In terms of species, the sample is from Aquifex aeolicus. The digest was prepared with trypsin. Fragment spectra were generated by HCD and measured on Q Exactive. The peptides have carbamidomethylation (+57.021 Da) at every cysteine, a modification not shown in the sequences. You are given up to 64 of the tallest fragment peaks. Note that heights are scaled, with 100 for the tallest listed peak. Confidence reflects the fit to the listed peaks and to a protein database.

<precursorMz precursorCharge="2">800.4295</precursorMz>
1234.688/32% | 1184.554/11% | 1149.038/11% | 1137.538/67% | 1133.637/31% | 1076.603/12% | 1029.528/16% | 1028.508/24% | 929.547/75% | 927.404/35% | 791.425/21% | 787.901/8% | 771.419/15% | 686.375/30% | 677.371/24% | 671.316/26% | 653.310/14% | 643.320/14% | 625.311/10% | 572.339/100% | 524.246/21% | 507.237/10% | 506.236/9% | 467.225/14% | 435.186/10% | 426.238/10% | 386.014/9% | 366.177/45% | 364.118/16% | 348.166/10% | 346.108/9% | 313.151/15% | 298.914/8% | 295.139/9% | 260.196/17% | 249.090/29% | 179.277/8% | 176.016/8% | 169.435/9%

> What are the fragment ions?
y2 +IK = 260.20; y6 = 572.34; y9 +PFI = 929.55; y10 +F = 1076.60; y11 +G = 1133.64; y12 +T = 1234.69; y13++ +H = 686.38; b3 +EVH = 366.18; b4 +T = 467.23; b5 +G = 524.25; b6 +F = 671.32; y13-H2O++ = 677.37; b3-H2O = 348.17; b5-H2O = 506.24; b6-H2O = 653.31; a6 = 643.32; precursor-H2O++ = 791.43; int. PGSA = 313.15; int. PGSAI = 426.24

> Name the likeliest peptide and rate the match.
EVHTGFPFIPGSAIK (confidence 99%)

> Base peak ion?
For m/z 572.339, the assignment is y6: the last 6 residues (PGSAIK), charge 1+.

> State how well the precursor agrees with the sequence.
Error in ppm: -0.8 (calculated m/z 800.4301).